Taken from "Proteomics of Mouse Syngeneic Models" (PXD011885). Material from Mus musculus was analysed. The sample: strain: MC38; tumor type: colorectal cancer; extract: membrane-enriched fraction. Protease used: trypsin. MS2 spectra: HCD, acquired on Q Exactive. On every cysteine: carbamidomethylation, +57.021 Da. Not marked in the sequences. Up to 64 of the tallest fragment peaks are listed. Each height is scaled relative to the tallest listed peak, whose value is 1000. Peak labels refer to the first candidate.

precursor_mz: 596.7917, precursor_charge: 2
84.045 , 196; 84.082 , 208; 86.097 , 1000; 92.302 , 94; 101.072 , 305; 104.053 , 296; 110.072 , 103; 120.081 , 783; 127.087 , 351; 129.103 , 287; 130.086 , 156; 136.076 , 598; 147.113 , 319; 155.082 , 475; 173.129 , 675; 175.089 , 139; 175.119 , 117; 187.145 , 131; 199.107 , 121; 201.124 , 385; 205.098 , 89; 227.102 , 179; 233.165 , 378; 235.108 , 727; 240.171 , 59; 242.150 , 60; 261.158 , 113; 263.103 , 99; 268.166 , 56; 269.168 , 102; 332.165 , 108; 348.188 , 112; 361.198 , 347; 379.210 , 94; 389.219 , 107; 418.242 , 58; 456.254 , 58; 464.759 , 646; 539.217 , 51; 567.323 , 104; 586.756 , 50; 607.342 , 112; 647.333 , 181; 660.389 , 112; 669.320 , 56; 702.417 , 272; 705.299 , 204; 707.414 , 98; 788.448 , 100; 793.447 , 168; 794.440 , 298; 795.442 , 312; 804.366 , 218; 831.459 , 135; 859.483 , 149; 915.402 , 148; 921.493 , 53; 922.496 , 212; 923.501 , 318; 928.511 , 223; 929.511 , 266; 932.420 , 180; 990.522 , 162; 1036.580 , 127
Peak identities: 175.119 [y1], 361.198 [y2], 705.299 [y5], 804.366 [y6], 932.420 [y7], 261.158 [b2], 389.219 [b3], 915.402 [y7-NH3], 233.165 [a2], 84.045 [imm. Q-NH3], 86.097 [imm. L/I], 101.072 [imm. Q], 120.081 [imm. F]
Potential peptides:
- FLQVNDDWR (confidence 99%)
Monoisotopic mass: 1191.5673 Da
Mass error: +1.3 ppm
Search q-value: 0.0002
Organism: Mus musculus
Order taken from the database: F1-L2, N5-D7